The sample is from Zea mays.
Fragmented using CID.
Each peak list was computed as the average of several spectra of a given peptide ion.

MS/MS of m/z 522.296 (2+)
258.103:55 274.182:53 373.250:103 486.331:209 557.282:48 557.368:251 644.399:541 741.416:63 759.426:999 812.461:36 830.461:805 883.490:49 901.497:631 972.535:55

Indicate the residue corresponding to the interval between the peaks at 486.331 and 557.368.
The spacing of 71.037 matches alanine (A), whose residue mass is 71.037.

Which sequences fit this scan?
AAAADSALVVR (0.99)

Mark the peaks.
274.182: y2 | 373.250: y3 | 486.331: y4 | 557.368: y5 | 644.399: y6 | 759.426: y7 | 830.461: y8 | 901.497: y9 | 972.535: y10 | 741.416: y7-H2O | 883.490: y9-H2O | 258.103: internal AAD

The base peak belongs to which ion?
The annotation at m/z 759.426 is y7, which stands for the last 7 residues (DSALVVR), charge 1+.

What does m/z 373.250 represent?
The peak at m/z 373.250 comes from y3, that is, the last 3 residues (VVR), charge 1+.

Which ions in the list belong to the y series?
y2, y3, y4, y5, y6, y7, y8, y9 and y10.